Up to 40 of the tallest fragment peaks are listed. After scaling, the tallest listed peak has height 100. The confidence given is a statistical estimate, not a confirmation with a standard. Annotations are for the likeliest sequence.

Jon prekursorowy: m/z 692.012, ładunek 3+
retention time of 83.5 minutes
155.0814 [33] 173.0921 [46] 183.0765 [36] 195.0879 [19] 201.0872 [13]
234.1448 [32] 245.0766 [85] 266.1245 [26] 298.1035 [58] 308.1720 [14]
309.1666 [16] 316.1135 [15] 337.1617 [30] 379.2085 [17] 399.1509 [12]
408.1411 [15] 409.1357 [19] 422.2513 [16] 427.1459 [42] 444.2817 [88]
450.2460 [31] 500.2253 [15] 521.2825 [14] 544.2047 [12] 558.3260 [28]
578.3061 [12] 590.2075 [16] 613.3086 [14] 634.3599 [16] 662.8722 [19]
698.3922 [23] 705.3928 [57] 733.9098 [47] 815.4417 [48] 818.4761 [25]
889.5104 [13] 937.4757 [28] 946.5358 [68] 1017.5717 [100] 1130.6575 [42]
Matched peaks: 234.1448 = y(2) +SK, 444.2817 = y(4) +PL, 558.3260 = y(5) +N, 705.3928 = y(6) +F, 818.4761 = y(7) +L, 889.5104 = y(8) +A, 946.5358 = y(9) +G, 1017.5717 = y(10) +A, 1130.6575 = y(11) +I, 634.3599 = y(12)++ +H, 662.8722 = y(13)++ +G, 698.3922 = y(14)++ +A, 733.9098 = y(15)++ +A, 815.4417 = y(16)++ +Y, 937.4757 = y(18)++ +DE, 201.0872 = b(2) +EA, 316.1135 = b(3) +D, 183.0765 = b(2)-H2O, 298.1035 = b(3)-H2O, 427.1459 = b(4)-H2O, 590.2075 = b(5)-H2O, 173.0921 = a(2), 195.0879 = internal-GH, 245.0766 = internal-DE, 266.1245 = internal-AGH, 308.1720 = internal-GHI, 337.1617 = internal-AAGH, 379.2085 = internal-AGHI, 408.1411 = internal-DEY
Ranked matches:
* EADEYAAGHIAGALFNPLSK (0.99)
Elemental formula: C93H140N24O30; Monoisotopic mass: 2073.0167 Da; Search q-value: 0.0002

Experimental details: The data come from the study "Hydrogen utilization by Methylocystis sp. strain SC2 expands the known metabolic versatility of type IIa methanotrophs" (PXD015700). Biological source: Methylocystis hydrogenophila. Cell pellets lysed by sonication in 2% sodium deoxycholate with TCEP at 95 °C, alkylated with iodoacetamide, digested with LysC and trypsin, SDC removed with TFA, C18 desalted; label-free LC-MS/MS on Q Exactive. Conditions of this sample: strain: SC2; material: cells. Digestion protease: trypsin. Instrument: Q Exactive.